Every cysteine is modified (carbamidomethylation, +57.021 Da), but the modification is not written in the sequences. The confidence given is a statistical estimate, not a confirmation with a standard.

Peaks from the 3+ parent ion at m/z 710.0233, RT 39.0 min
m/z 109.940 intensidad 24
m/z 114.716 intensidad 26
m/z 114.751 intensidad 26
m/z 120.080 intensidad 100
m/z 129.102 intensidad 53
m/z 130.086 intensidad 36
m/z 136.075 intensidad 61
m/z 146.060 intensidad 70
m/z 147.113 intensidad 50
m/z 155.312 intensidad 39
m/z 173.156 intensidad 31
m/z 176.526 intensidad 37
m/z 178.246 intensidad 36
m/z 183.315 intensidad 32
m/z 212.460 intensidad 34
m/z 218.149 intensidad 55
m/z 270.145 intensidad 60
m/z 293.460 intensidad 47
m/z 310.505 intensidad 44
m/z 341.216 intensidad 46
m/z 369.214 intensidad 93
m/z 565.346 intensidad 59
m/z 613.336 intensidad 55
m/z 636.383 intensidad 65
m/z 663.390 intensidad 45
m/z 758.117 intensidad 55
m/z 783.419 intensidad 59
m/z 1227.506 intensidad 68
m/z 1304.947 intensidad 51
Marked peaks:
147.113  y(1)
218.149  y(2)
565.346  y(5)
636.383  y(6)
783.419  y(7)
270.145  b(2)
369.214  b(3)
613.336  b(5)
129.102  y(1)-H2O
130.086  y(1)-NH3
341.216  a(3)
120.080  F immonium
Interpretation: (+26.02)-KDVPFVENDQFM(+15.99)APHIAK
How sure: uncertain

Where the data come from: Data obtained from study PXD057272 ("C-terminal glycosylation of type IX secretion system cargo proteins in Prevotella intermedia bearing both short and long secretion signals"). The sample originates from Prevotella intermedia ATCC 25611 = DSM 20706. Sample details: strain: ATCC 25611; medium: brain-heart infusion and tryptic soy broth with hemin, vitamin K and cysteine; time: 24 h growth. The protein sample was treated with trypsin for digestion. Instrument | Orbitrap Fusion Lumos.